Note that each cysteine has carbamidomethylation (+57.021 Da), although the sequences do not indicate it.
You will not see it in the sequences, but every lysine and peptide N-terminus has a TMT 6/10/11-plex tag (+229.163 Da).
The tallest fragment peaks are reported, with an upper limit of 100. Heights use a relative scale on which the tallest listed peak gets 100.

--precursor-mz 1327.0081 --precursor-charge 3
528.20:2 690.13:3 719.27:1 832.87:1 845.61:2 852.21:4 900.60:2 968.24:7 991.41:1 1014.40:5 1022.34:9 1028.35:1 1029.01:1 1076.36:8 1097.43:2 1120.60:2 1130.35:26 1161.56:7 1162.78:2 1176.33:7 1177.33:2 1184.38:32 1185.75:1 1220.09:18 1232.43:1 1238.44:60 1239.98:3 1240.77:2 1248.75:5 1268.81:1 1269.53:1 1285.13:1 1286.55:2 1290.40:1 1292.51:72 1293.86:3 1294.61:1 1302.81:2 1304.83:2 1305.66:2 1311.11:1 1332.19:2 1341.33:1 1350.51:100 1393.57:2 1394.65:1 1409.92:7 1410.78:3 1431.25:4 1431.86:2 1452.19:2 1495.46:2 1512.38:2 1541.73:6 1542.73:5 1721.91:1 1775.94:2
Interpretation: ENSGSSSIGIPIAVPTPSPPTAGPAAPGAAPGSQYGTMTR
Est. probability: 0.90
PTMs: only the fixed ones; Chemical formula: C169[13C]4H277N46[15N]O58S; Theoretical neutral mass: 3977.9996 Da; Error: +0.7 ppm; Share of listed intensity explained: 11%; Measured neutral mass: 3978.002 Da
Annotated peaks:
mz,ion
1097.43,y10
1120.60,y24^2+
1161.56,b10
1220.09,y26^2+
1293.86,b26^2+
1409.92,y30^2+
1541.73,b14
1542.73,b14 isotope

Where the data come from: The sample analysed here came from Mus musculus. Cleaved with trypsin. Peptide fragmentation: CID. Fragment m/z values are accurate only to about 0.5.